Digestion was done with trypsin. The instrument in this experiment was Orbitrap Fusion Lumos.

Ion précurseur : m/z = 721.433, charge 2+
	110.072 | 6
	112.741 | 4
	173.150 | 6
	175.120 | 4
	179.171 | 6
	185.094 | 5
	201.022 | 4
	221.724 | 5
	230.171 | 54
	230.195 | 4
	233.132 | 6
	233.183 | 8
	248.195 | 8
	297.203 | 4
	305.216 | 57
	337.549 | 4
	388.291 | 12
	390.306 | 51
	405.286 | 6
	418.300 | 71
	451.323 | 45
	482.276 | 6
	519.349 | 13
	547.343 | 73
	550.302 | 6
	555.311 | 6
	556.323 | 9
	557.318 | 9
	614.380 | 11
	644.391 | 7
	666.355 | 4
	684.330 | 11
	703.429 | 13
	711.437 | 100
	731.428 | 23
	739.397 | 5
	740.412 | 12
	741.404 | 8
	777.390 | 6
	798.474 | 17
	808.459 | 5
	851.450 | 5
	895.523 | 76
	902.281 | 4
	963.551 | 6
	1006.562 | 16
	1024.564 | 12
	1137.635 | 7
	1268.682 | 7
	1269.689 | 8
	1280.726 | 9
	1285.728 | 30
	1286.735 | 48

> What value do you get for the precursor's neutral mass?
That works out to 1440.851 Da: (m/z − 1.00728) × 2.

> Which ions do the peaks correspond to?
451.323 y1 +K(tmtpro), 614.380 y2 +Y, 711.437 y3 +P, 798.474 y4 +S, 895.523 y5 +P, 1024.564 y6 +E, 418.300 b1 +(tmtpro)-I, 547.343 b2 +E, 644.391 b3 +P, 731.428 b4 +S, 1006.562 y6-H2O, 390.306 a1, 519.349 a2, 703.429 a4, 185.094 internal PS, 305.216 whole tag

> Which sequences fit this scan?
(tmtpro)-IEPSPYK(tmtpro), secure

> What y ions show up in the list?
y1, y2, y3, y4, y5 and y6.

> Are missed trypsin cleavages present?
None present.